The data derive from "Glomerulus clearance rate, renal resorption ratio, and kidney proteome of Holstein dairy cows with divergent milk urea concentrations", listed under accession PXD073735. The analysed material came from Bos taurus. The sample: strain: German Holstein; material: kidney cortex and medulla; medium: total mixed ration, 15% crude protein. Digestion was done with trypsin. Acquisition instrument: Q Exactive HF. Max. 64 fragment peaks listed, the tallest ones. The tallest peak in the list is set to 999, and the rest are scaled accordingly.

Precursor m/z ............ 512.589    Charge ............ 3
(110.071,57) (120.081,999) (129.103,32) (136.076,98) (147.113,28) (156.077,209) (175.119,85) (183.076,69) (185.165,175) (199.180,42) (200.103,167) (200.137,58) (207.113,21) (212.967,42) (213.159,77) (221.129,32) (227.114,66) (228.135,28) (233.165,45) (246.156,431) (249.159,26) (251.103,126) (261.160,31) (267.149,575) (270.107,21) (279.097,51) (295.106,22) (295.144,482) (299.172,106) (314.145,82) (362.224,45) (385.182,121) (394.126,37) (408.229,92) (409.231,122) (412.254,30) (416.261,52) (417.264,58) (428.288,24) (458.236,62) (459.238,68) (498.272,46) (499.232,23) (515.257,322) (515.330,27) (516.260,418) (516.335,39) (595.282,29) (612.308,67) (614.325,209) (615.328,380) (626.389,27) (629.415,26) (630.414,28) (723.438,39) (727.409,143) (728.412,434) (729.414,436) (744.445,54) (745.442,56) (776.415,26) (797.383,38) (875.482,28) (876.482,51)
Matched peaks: 156.077 (y1 +H); 227.114 (y2 +A); 314.145 (y3 +S); 385.182 (y4 +A); 498.272 (y5 +L); 612.308 (y6 +N); 200.103 (b2 +AQ); 299.172 (b3 +V); 412.254 (b4 +I); 595.282 (y6-NH3); 183.076 (b2-NH3); 110.071 (imm. H); 120.081 (imm. F); 136.076 (imm. Y)
Best match: AQVIYDSFNLASAH
P(correct): 0.99
Formula: C69H102N18O22
Backbone bonds with an ion: 9 of 13
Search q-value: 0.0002
Protein: Aminopeptidase N (ANPEP, P79098)
Protein positions: 658-671
Precursor neutral mass: 1534.745 Da
Peptide ends: one end was not made by the enzyme
Stretches of unproven order: A1-Q2, Y5-F8